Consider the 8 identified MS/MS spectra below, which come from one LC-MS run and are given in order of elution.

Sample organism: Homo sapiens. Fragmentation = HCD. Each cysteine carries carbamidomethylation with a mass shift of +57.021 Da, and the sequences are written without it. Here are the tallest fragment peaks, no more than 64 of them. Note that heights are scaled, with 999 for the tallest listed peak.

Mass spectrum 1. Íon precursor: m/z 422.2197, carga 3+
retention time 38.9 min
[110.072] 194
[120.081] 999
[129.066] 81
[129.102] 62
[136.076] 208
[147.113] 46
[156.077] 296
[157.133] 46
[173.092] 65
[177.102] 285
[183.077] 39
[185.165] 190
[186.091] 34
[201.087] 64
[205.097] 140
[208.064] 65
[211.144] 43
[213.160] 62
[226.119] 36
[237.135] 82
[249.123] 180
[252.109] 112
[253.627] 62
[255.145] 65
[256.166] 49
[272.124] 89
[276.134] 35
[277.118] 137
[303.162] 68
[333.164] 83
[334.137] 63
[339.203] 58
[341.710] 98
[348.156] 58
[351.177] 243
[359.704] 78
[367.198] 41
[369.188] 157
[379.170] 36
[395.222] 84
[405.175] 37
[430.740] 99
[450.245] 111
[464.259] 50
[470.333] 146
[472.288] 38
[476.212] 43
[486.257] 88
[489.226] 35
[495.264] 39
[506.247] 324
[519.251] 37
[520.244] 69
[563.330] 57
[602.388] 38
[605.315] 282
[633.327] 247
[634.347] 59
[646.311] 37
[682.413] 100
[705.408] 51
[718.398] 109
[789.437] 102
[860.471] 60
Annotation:
* 156.077 = y1 +H
* 255.145 = y2 +V
* 369.188 = y3 +N
* 506.247 = y4 +H
* 253.627 = y4(2+)
* 605.315 = y5 +V
* 303.162 = y5(2+)
* 718.398 = y6 +I
* 359.704 = y6(2+)
* 789.437 = y7 +A
* 395.222 = y7(2+)
* 860.471 = y8 +A
* 430.740 = y8(2+)
* 495.264 = y9(2+) +E
* 129.066 = b2 +AG
* 276.134 = b3 +F
* 405.175 = b4 +E
* 476.212 = b5 +A
* 237.135 = y2-H2O
* 351.177 = y3-H2O
* 486.257 = y9-H2O(2+)
* 173.092 = internal-EA-CO
* 177.102 = internal-GF-CO
* 183.077 = internal-EA-H2O
* 185.165 = internal-IV-CO
* 201.087 = internal-EA
* 205.097 = internal-GF
* 213.160 = internal-IV
* 249.123 = internal-FE-CO
* 252.109 = internal-HN
* 256.166 = internal-AAI
* 272.124 = internal-EAA
* 277.118 = internal-FE
* 334.137 = internal-GFE
* 348.156 = internal-FEA
* 450.245 = internal-VHNV
* 464.259 = internal-IVHN
* 110.072 = imm(H)
* 120.081 = imm(F)
Match: AGFEAAIVHNVH [99%]
Monoisotopic mass: 1263.6360 Da

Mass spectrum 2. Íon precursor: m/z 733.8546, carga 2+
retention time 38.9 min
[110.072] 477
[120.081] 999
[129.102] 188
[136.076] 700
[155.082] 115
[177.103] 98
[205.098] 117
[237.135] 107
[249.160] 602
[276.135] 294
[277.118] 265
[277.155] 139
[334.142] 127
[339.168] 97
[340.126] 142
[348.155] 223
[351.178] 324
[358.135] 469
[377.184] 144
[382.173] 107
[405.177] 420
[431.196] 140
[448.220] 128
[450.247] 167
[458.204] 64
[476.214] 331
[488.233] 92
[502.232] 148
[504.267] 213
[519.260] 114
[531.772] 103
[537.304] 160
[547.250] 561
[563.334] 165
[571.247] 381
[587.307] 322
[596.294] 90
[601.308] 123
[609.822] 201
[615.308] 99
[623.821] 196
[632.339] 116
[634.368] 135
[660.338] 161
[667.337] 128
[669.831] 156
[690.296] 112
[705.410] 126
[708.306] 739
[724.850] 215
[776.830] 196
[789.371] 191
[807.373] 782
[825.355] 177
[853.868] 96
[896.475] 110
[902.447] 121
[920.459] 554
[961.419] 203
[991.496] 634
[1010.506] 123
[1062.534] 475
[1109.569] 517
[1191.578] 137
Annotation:
* 358.135 = y3 +HSD
* 571.247 = y5 +NV
* 708.306 = y6 +H
* 807.373 = y7 +V
* 920.459 = y8 +I
* 991.496 = y9 +A
* 1062.534 = y10 +A
* 531.772 = y10(2+)
* 1191.578 = y11 +E
* 596.294 = y11(2+)
* 669.831 = y12(2+) +F
* 276.135 = b3 +AGF
* 405.177 = b4 +E
* 476.214 = b5 +A
* 547.250 = b6 +A
* 660.338 = b7 +I
* 1010.506 = b10 +VHN
* 1109.569 = b11 +V
* 623.821 = b12(2+) +H
* 667.337 = b13(2+) +S
* 340.126 = y3-H2O
* 690.296 = y6-H2O
* 789.371 = y7-H2O
* 902.447 = y8-H2O
* 458.204 = b5-H2O
* 615.308 = b12-NH3(2+)
* 377.184 = a4
* 448.220 = a5
* 519.260 = a6
* 632.339 = a7
* 724.850 = p-H2O(2+)
* 177.103 = internal-GF-CO
* 205.098 = internal-GF
* 237.135 = internal-VH
* 277.118 = internal-FE
* 334.142 = internal-GFE
* 348.155 = internal-FEA
* 351.178 = internal-VHN
* 450.247 = internal-VHNV
* 488.233 = internal-HNVH
* 110.072 = imm(H)
* 120.081 = imm(F)
Match: AGFEAAIVHNVHSD [99%]
Monoisotopic mass: 1465.6950 Da

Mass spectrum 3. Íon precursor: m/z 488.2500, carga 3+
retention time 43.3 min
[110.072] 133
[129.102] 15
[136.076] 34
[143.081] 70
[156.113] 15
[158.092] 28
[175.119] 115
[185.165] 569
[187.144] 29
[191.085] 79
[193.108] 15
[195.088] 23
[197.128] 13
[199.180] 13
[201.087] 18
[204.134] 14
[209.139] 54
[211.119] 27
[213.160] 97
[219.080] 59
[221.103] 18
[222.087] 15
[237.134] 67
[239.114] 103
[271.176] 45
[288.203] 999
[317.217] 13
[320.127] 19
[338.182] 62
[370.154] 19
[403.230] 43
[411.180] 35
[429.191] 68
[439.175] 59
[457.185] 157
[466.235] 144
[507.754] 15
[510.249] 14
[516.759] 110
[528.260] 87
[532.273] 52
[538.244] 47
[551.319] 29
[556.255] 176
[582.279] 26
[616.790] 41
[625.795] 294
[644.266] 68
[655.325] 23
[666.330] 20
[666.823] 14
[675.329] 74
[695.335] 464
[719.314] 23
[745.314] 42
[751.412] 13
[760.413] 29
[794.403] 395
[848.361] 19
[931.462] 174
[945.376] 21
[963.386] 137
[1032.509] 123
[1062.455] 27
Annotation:
* 175.119 = y1 +R
* 288.203 = y2 +L
* 403.230 = y3 +D
* 695.335 = y5 +YE
* 794.403 = y6 +V
* 1032.509 = y8 +TH
* 516.759 = y8(2+)
* 582.279 = y9(2+) +M
* 625.795 = y10(2+) +S
* 675.329 = y11(2+) +V
* 213.160 = b2 +LV
* 931.462 = b8
* 466.235 = b8(2+)
* 158.092 = y1-NH3
* 271.176 = y2-NH3
* 507.754 = y8-H2O(2+)
* 616.790 = y10-H2O(2+)
* 666.330 = y11-H2O(2+)
* 185.165 = a2
* 191.085 = internal-SM-CO
* 209.139 = internal-HV-CO
* 211.119 = internal-TH-CO
* 219.080 = internal-SM
* 221.103 = internal-TH-H2O
* 237.134 = internal-HV
* 239.114 = internal-TH
* 320.127 = internal-SMT
* 338.182 = internal-THV
* 370.154 = internal-MTH
* 457.185 = internal-SMTH
* 110.072 = imm(H)
* 136.076 = imm(Y)
Match: LVSMTHVYEDLR [99%]
Monoisotopic mass: 1461.7286 Da

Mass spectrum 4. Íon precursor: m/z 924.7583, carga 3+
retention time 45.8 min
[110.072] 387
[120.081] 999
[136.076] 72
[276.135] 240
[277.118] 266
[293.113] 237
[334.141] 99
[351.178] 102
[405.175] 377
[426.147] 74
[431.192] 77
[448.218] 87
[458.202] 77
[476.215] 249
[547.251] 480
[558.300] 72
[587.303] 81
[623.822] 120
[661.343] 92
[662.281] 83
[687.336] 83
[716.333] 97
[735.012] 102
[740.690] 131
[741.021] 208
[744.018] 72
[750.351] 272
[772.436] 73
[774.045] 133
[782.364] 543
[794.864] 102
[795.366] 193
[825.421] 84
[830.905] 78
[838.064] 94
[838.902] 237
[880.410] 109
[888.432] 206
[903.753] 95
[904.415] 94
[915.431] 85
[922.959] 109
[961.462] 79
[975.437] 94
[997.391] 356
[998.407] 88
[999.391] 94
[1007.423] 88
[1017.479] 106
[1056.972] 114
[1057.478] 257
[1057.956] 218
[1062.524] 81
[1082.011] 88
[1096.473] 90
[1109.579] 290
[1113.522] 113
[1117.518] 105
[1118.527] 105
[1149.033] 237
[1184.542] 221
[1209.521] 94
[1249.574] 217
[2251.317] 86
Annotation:
* 426.147 = y3 +YED
* 662.281 = y5 +HV
* 997.391 = y8 +SM(ox)T
* 1096.473 = y9 +V
* 1007.423 = y17(2+)
* 1056.972 = y18(2+) +V
* 1113.522 = y19(2+) +I
* 1149.033 = y20(2+) +A
* 1184.542 = y21(2+) +A
* 276.135 = b3 +AGF
* 405.175 = b4 +E
* 476.215 = b5 +A
* 547.251 = b6 +A
* 1109.579 = b11
* 623.822 = b12(2+) +H
* 782.364 = b15(2+) +SDD
* 838.902 = b16(2+) +L
* 888.432 = b17(2+) +V
* 975.437 = y17-CH4SO(2+)
* 458.202 = b5-H2O
* 716.333 = b14-NH3(2+)
* 922.959 = b18-H2O(2+)
* 448.218 = a5
* 277.118 = internal-FE
* 293.113 = internal-YE
* 334.141 = internal-GFE
* 351.178 = internal-VHN
* 110.072 = imm(H)
* 120.081 = imm(F)
* 136.076 = imm(Y)
* 1057.478 = y18(2+)+i
Match: AGFEAAIVHNVHSDDLVSM(ox)THVYED [99%]
Monoisotopic mass: 2771.2497 Da

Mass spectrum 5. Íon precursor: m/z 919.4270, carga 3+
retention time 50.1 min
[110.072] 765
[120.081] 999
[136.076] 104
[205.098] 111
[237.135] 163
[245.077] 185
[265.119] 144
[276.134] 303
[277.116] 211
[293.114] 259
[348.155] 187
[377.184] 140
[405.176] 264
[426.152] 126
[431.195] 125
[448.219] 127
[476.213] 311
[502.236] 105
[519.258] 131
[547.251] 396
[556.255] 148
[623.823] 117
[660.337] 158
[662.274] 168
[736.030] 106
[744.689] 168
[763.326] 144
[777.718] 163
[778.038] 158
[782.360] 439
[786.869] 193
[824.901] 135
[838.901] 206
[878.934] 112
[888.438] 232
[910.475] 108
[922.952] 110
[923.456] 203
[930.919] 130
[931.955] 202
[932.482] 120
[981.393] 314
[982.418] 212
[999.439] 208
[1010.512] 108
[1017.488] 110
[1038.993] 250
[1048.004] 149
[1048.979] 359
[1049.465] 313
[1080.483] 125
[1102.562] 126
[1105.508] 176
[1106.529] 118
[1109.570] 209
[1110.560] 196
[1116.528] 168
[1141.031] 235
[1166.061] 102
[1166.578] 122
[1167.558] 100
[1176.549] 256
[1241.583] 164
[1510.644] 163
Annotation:
* 426.152 = y3 +YED
* 662.274 = y5 +HV
* 763.326 = y6 +T
* 981.393 = y8 +SM
* 1080.483 = y9 +V
* 1510.644 = y13
* 930.919 = y16(2+) +NVH
* 999.439 = y17(2+) +H
* 1048.979 = y18(2+) +V
* 1105.508 = y19(2+) +I
* 1141.031 = y20(2+) +A
* 1176.549 = y21(2+) +A
* 276.134 = b3 +AGF
* 405.176 = b4 +E
* 476.213 = b5 +A
* 547.251 = b6 +A
* 660.337 = b7 +I
* 1010.512 = b10 +VHN
* 1109.570 = b11 +V
* 623.823 = b12(2+) +H
* 782.360 = b15(2+) +SDD
* 838.901 = b16(2+) +L
* 888.438 = b17(2+) +V
* 931.955 = b18(2+) +S
* 1048.004 = b20(2+) +MT
* 1116.528 = b21(2+) +H
* 1166.061 = b22(2+) +V
* 245.077 = y2-H2O
* 1167.558 = y21-H2O(2+)
* 922.952 = b18-H2O(2+)
* 923.456 = b18-NH3(2+)
* 1038.993 = b20-H2O(2+)
* 377.184 = a4
* 448.219 = a5
* 519.258 = a6
* 205.098 = internal-GF
* 237.135 = internal-VH
* 265.119 = internal-YE-CO
* 277.116 = internal-FE
* 293.114 = internal-YE
* 348.155 = internal-FEA
* 110.072 = imm(H)
* 120.081 = imm(F)
* 136.076 = imm(Y)
Match: AGFEAAIVHNVHSDDLVSMTHVYED [99%]
Monoisotopic mass: 2755.2548 Da

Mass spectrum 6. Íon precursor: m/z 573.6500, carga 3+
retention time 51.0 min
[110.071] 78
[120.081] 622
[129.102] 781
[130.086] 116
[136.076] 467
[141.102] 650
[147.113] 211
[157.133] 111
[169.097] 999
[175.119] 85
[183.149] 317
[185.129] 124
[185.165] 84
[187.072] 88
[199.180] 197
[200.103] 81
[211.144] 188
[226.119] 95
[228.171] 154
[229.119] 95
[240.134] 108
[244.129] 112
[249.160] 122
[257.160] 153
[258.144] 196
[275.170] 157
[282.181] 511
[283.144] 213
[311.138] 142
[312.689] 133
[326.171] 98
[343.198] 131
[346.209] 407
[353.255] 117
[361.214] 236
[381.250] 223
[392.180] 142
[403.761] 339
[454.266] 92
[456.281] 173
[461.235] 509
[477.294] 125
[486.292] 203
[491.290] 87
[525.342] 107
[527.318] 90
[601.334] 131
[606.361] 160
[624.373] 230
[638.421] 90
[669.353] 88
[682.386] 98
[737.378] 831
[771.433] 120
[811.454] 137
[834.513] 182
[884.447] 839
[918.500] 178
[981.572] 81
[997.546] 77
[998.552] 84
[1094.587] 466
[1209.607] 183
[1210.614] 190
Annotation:
* 147.113 = y1 +K
* 275.170 = y2 +Q
* 346.209 = y3 +A
* 461.235 = y4 +D
* 737.378 = y6 +YL
* 884.447 = y7 +F
* 997.546 = y8 +L
* 1094.587 = y9 +P
* 1209.607 = y10 +D
* 669.353 = y11(2+) +K
* 169.097 = b2 +PA
* 282.181 = b3 +I
* 381.250 = b4 +V
* 624.373 = b6 +KD
* 312.689 = b6(2+)
* 361.214 = b7(2+) +P
* 834.513 = b8 +L
* 981.572 = b9 +F
* 491.290 = b9(2+)
* 129.102 = y1-H2O
* 130.086 = y1-NH3
* 257.160 = y2-H2O
* 258.144 = y2-NH3
* 606.361 = b6-H2O
* 141.102 = a2
* 353.255 = a4
* 157.133 = internal-AI-CO
* 183.149 = internal-PL-CO
* 185.129 = internal-AI
* 187.072 = internal-DA
* 200.103 = internal-AQ
* 211.144 = internal-PL
* 228.171 = internal-VK
* 229.119 = internal-LD
* 244.129 = internal-KD
* 283.144 = internal-FY-CO
* 311.138 = internal-FY
* 326.171 = internal-DPL
* 343.198 = internal-VKD
* 392.180 = internal-YLD
* 454.266 = internal-KDPL
* 456.281 = internal-IVKD
* 120.081 = imm(F)
* 136.076 = imm(Y)
* 998.552 = y8+i
* 1210.614 = y10+i
Match: PAIVKDPLFYLDAQK via the M+1 peak [90%]
Monoisotopic mass: 1716.9451 Da

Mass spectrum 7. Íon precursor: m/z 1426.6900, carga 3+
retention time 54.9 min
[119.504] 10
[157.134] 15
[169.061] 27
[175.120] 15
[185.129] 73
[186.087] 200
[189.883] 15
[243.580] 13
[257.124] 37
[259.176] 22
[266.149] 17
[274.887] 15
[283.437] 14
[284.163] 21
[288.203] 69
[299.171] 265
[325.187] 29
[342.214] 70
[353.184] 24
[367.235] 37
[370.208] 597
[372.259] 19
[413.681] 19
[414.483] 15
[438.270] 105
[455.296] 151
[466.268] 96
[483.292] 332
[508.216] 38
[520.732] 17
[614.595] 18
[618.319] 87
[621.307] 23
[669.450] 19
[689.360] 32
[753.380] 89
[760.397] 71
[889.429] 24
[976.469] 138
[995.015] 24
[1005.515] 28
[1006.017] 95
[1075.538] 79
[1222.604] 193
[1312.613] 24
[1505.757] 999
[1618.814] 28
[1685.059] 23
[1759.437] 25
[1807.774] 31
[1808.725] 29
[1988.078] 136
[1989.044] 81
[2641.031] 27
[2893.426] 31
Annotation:
* 175.120 = y1 +R
* 288.203 = y2 +L
* 266.149 = y4(2+) +QD
* 618.319 = y5 +S
* 689.360 = y6 +A
* 760.397 = y7 +A
* 889.429 = y8 +E
* 976.469 = y9 +S
* 1075.538 = y10 +V
* 1222.604 = y11 +F
* 1505.757 = y14 +PSV
* 753.380 = y14(2+)
* 1618.814 = y15 +I
* 1988.078 = y19
* 157.134 = internal-IA-CO
* 185.129 = internal-IA
* 186.087 = internal-GQ
* 299.171 = internal-GQI
* 370.208 = internal-GQIA
Match: (ac)-HNVHSDDLVSMTHVYEDLRGQIAIPSVFVSEAASQDLR [90%]
Monoisotopic mass: 4277.0811 Da

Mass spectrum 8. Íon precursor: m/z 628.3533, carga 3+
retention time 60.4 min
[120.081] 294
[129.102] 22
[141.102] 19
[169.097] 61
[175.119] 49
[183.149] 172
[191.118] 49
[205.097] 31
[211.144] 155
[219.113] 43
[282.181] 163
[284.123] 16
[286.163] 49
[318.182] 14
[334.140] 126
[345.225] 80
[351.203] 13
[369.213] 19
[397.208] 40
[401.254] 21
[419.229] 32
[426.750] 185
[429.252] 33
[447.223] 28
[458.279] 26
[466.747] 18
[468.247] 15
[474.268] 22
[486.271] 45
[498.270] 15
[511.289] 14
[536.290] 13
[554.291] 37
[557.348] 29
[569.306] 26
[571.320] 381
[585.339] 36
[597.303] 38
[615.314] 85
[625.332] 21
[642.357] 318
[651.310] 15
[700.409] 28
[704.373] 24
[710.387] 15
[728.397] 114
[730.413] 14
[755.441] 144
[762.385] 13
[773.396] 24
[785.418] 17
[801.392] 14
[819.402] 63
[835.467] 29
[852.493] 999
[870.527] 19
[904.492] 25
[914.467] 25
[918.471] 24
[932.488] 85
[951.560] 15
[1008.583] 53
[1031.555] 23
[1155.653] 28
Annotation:
* 175.119 = y1 +R
* 345.225 = y3 +GI
* 474.268 = y4 +E
* 571.320 = y5 +P
* 286.163 = y5(2+)
* 642.357 = y6 +A
* 755.441 = y7 +L
* 852.493 = y8 +P
* 426.750 = y8(2+)
* 951.560 = y9 +V
* 1008.583 = y10 +G
* 1155.653 = y11 +F
* 219.113 = b2 +FA
* 334.140 = b3 +D
* 447.223 = b4 +L
* 615.314 = b6 +PA
* 728.397 = b7 +L
* 932.488 = b9 +FG
* 1031.555 = b10 +V
* 554.291 = y5-NH3
* 625.332 = y6-NH3
* 835.467 = y8-NH3
* 597.303 = b6-H2O
* 710.387 = b7-H2O
* 191.118 = a2
* 419.229 = a4
* 904.492 = a9
* 141.102 = internal-PA-CO
* 169.097 = internal-PA
* 183.149 = internal-LP-CO
* 205.097 = internal-FG
* 211.144 = internal-LP
* 282.181 = internal-LPA
* 284.123 = internal-PEG
* 318.182 = internal-LFG
* 397.208 = internal-ADLP
* 429.252 = internal-PALF
* 486.271 = internal-PALFG
* 585.339 = internal-PALFGV
* 120.081 = imm(F)
Match: FADLPALFGVPLAPEGIR [99%]
Monoisotopic mass: 1882.0353 Da